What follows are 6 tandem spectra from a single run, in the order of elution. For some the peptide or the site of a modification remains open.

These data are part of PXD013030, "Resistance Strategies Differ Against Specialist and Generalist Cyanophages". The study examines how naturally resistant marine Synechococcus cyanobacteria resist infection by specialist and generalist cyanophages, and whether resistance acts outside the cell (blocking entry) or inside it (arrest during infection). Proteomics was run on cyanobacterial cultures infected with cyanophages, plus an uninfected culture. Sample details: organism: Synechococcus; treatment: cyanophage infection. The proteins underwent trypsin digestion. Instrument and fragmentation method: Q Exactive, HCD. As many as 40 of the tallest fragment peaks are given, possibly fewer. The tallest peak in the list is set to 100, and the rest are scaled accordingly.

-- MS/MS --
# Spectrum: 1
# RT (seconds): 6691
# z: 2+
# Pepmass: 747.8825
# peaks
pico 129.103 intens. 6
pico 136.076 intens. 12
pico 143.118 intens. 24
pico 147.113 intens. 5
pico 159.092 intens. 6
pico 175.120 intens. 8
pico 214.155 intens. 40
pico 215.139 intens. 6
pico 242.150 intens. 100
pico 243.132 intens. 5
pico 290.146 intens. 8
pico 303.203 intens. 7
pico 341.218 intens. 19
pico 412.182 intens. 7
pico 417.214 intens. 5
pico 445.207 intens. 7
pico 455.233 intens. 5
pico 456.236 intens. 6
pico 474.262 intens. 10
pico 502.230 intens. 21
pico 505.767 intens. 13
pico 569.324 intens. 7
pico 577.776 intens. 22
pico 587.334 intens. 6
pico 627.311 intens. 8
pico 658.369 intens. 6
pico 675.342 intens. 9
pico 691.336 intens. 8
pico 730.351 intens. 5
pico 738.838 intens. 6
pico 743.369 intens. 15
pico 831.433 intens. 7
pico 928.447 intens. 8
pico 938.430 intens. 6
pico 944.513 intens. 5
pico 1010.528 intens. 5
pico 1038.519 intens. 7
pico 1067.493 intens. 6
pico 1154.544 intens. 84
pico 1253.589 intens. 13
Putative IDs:
#1 [Carbamidomethyl]-LAVPEGQPQIDDR (prob. 70%)
Annotation: y1 at 175.120; y2 at 290.146; y6 at 743.369; y8 at 928.447; y10 at 1154.544; y10++ at 577.776; y11++ at 627.311; b2 at 242.150; b3 at 341.218; b8-H2O at 831.433; a1 at 143.118; a2 at 214.155; PEGQ internal at 412.182

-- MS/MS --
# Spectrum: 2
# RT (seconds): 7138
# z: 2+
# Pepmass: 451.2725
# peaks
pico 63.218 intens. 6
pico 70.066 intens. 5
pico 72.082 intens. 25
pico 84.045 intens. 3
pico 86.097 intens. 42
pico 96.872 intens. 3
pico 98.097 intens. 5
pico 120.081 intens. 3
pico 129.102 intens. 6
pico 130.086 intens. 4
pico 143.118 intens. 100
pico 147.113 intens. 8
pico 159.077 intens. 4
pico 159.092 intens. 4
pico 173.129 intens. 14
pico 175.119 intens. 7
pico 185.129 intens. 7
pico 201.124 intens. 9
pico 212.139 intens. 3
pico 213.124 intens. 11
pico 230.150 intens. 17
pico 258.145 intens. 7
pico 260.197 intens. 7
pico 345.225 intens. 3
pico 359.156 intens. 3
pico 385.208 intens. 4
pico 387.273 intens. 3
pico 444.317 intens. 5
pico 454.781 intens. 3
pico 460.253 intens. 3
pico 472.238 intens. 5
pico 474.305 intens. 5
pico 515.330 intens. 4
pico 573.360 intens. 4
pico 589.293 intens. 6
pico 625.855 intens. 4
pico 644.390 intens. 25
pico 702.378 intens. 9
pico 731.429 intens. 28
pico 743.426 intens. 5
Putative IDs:
#1 [Carbamidomethyl]-LSAEALIK (prob. 85%)
Monoisotopic mass: 900.5280 Da; Mass error: +2.7 ppm; Explained intensity: 59%; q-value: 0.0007
Annotation: y1 at 147.113; y2 at 260.197; y4 at 444.317; y5 at 573.360; y7 at 731.429; b2 at 258.145; y1-H2O at 129.102; y1-NH3 at 130.086; a1 at 143.118; a2 at 230.150; SA internal at 159.077; AL internal at 185.129; SAEA internal at 359.156; AEAL internal at 385.208; imm(E-H2O) at 84.045; imm(L/I) at 86.097

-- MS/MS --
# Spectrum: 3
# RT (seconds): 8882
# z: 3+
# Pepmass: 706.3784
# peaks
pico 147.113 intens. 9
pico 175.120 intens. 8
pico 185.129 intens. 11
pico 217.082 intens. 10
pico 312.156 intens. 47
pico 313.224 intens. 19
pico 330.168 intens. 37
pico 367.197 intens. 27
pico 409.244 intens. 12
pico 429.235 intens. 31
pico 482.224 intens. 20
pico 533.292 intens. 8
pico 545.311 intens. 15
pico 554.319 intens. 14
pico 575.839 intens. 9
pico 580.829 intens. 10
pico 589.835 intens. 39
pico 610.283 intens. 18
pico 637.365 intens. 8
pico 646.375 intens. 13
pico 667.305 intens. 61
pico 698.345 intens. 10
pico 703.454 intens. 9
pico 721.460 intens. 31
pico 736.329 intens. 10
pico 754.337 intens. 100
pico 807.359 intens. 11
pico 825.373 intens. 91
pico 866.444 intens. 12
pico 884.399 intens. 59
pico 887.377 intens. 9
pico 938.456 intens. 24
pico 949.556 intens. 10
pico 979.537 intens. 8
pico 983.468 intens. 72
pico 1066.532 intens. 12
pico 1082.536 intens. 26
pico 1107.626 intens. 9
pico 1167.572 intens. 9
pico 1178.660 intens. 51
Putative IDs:
#1 KALPPLTPMTGALASGGAN[Deamidated]GYK via the M+1 peak (prob. 90%)
Monoisotopic mass: 2115.1034 Da; Explained intensity: 64%
Annotation: y1 at 147.113; y3 at 367.197; y4 at 482.224; y6 at 610.283; y7 at 667.305; y8 at 754.337; y9 at 825.373; y10 at 938.456; y13 at 1167.572; b3 at 313.224; b7 at 721.460; b9 at 949.556; b11 at 1107.626; b11++ at 554.319; b12 at 1178.660; b12++ at 589.835; b13++ at 646.375; y8-H2O at 736.329; y9-H2O at 807.359; b7-H2O at 703.454; b11-H2O++ at 545.311; b12-H2O++ at 580.829; b13-H2O++ at 637.365; AL internal at 185.129; PPLT internal at 409.244

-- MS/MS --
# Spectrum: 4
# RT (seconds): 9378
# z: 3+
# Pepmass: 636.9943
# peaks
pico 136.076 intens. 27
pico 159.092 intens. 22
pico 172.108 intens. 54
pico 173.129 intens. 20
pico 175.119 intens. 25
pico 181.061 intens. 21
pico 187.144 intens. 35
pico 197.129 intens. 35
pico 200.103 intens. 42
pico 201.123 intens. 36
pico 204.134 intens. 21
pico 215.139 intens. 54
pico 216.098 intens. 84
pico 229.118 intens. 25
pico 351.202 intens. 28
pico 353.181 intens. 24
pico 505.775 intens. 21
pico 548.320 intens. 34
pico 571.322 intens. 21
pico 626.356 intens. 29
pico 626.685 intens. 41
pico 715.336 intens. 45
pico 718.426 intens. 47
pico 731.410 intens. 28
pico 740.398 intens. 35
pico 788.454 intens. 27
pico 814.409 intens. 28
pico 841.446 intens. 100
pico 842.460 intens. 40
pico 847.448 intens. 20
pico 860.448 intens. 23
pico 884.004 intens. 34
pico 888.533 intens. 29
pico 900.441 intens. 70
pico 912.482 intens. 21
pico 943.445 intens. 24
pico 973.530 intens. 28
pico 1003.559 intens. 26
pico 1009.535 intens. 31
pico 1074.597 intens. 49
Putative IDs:
#1 SQVEKVDNPATFELFGK (prob. 90%)
Monoisotopic mass: 1907.9629 Da; Mass error: -1.0 ppm; Explained intensity: 29%; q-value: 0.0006
Annotation: y2 at 204.134; y3 at 351.202; y6 at 740.398; y7 at 841.446; y8 at 912.482; y9 at 1009.535; y15++ at 847.448; b2 at 216.098; b8 at 900.441

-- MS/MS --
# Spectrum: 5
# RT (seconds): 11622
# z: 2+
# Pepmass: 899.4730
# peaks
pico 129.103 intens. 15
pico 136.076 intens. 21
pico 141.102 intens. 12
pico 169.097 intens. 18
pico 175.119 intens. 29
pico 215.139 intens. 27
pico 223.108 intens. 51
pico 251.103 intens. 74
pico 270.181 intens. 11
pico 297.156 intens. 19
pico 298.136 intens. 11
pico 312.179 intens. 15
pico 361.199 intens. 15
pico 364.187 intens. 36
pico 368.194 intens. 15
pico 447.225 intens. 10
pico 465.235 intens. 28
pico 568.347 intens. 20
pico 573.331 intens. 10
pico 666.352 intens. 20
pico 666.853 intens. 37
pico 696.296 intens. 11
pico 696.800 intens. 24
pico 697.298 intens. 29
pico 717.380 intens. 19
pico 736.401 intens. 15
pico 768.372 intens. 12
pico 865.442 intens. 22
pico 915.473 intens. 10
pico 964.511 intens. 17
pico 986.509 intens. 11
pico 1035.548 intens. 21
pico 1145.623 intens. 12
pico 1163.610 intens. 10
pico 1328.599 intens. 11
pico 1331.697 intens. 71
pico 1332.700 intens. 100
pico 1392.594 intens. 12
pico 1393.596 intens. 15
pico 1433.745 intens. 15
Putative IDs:
#1 LQGLRIFC[Carbamidomethyl]EHRDPR via the M+1 peak (prob. 55%)
Annotation: y1 at 175.119; b5 at 568.347

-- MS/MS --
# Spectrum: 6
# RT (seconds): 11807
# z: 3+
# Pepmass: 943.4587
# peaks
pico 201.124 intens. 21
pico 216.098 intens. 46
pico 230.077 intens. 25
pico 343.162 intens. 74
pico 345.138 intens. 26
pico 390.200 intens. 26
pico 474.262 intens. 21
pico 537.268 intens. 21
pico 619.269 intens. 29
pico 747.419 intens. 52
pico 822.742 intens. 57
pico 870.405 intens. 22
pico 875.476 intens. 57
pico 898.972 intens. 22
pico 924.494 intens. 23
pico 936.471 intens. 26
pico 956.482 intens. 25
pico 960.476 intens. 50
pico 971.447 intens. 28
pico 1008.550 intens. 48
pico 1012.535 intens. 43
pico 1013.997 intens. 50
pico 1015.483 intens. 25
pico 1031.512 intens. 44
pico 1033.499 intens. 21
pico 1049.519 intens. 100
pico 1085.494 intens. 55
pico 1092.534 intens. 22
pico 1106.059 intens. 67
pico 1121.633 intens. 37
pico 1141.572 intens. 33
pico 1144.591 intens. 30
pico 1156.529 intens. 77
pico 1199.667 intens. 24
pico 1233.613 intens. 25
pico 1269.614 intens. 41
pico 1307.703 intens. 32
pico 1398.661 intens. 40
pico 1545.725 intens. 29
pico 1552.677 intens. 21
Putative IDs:
#1 TNEW[Oxidation]ALADDSGLEVDALHGAPGLFSAR (prob. 40%)
Annotation: y7 at 747.419; y9 at 875.476; y10 at 1012.535; y18++ at 898.972; y19++ at 956.482; y20++ at 1013.997; y21++ at 1049.519; y22++ at 1106.059; y23++ at 1141.572; b2 at 216.098; b3 at 345.138; y24-H2O++ at 1233.613